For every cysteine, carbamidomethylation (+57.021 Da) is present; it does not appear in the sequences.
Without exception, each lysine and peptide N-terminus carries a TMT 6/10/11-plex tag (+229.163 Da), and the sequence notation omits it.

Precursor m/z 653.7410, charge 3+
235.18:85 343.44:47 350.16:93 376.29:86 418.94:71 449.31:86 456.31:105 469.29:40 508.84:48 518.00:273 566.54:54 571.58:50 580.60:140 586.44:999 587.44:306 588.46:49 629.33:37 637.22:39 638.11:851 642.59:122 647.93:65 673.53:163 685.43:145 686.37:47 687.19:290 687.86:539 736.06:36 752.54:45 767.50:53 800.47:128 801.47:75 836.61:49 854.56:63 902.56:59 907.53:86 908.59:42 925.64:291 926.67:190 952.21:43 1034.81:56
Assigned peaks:
376.29 y1
456.31 b2
469.29 y6++
508.84 y7-H2O++
518.00 y7++
580.60 b9++
586.44 y3
587.44 y3 isotope
638.11 b10++
647.93 prec-H2O+++
685.43 y4
686.37 y4 isotope
687.86 b11++
736.06 b12++
752.54 y12++
767.50 b5
800.47 y5
801.47 y5 isotope
836.61 b6-H2O
854.56 b6
907.53 b7-H2O
908.59 b7-H2O isotope
925.64 b7
926.67 b7 isotope
Top hit: ILPTLSAPHDVPLK
Confidence: 99%
Competing matches: none found
Elemental formula: C86[13C]8H157N19[15N]2O23; Calculated mass: 1958.1970 Da; Mass error: +2.1 ppm; Explained intensity: 78%; Backbone bonds with an ion: 10 of 13; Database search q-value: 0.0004; Species: Paratrimastix pyriformis; Residues whose order the peaks leave open: I1-L2, P3-L5

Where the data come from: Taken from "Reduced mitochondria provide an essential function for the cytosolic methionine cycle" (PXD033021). The biological material was derived from Paratrimastix pyriformis. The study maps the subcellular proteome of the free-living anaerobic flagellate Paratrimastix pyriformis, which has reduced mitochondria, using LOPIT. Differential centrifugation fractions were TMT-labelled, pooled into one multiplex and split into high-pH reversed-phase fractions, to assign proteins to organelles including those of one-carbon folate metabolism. For digestion, trypsin was used. The measurements used Orbitrap Fusion as the mass spectrometer and CID for fragmentation. Fragment tolerance: 0.5 m/z.